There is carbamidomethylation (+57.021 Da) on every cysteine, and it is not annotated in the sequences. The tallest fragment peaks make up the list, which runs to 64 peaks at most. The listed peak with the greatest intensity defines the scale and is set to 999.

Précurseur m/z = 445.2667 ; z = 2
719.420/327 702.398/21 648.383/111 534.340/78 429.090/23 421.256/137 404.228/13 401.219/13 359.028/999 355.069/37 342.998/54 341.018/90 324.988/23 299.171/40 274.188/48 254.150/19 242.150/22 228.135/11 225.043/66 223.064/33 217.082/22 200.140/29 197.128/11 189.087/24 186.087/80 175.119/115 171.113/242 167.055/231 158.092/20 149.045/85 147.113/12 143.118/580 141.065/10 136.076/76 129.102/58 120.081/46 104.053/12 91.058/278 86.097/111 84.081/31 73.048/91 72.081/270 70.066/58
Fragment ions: y1 +R = 175.119; y2 +V = 274.188; y3 +F = 421.256; y4 +I = 534.340; y5 +N = 648.383; y6 +A = 719.420; b2 +AV = 171.113; b3 +A = 242.150; y1-NH3 = 158.092; y3-NH3 = 404.228; y6-NH3 = 702.398; a2 = 143.118; internal-AN = 186.087; internal-NI-CO = 200.140; internal-NI = 228.135; internal-ANI = 299.171; V immonium = 72.081; L/I immonium = 86.097; F immonium = 120.081
Shortlist:
- AVANIFVR | confident, 99%
Mods: none
Chemical formula: C41H68N12O10
Calculated mass: 888.5181 Da
Error: +0.8 ppm
Cleavages seen: 6 of 7
Protein match: Uncharacterized protein (DPMN_008381, A0A9D4MV79)
Location: 147-154
Species: Dreissena polymorpha

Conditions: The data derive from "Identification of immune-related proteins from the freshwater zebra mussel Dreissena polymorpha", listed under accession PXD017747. Species of origin: Dreissena polymorpha. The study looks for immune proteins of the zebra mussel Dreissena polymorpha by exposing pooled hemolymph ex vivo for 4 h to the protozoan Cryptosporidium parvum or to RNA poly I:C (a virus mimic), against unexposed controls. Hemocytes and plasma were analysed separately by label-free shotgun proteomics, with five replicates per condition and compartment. Cleavage enzyme: trypsin. Data acquired on Q Exactive HF.